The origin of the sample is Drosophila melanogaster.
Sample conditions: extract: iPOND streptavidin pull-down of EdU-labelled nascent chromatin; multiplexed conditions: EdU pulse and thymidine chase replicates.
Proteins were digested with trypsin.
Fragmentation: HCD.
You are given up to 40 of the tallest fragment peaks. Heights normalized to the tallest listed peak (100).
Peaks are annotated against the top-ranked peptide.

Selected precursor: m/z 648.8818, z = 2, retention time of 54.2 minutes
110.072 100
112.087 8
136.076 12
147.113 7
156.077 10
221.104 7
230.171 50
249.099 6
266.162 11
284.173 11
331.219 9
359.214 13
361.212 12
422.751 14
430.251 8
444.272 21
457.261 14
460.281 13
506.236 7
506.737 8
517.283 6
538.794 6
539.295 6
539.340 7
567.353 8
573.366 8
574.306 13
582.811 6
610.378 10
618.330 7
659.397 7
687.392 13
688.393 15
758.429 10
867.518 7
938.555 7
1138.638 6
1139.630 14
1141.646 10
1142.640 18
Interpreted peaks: 539.34 -> y2 +K[TMT6plex]Y, 610.38 -> y3 +A, 867.52 -> y6 +SGI, 938.56 -> y7 +A, 359.21 -> b1 +[TMT6plex]-E, 430.25 -> b2 +A, 517.28 -> b3 +S, 574.31 -> b4 +G, 687.39 -> b5 +I, 758.43 -> b6 +A, 331.22 -> a1, 659.40 -> a5, 136.08 -> Y immonium, 230.17 -> whole tag
Top hit: [TMT6plex]-EASGIAK[TMT6plex]Y [0.99]
Modified residues: a TMT 6/10/11-plex tag on the N-terminus and a TMT 6/10/11-plex tag on K7 | Chemical formula: C53[13C]8H99N11[15N]2O17 | Calculated monoisotopic mass: 1295.7491 Da | Precursor mass error: -0.0 ppm | Explained intensity: 32% | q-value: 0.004 | Taxon: Drosophila melanogaster | Neutral mass: 1295.749 Da | Order taken from the database: K7-Y8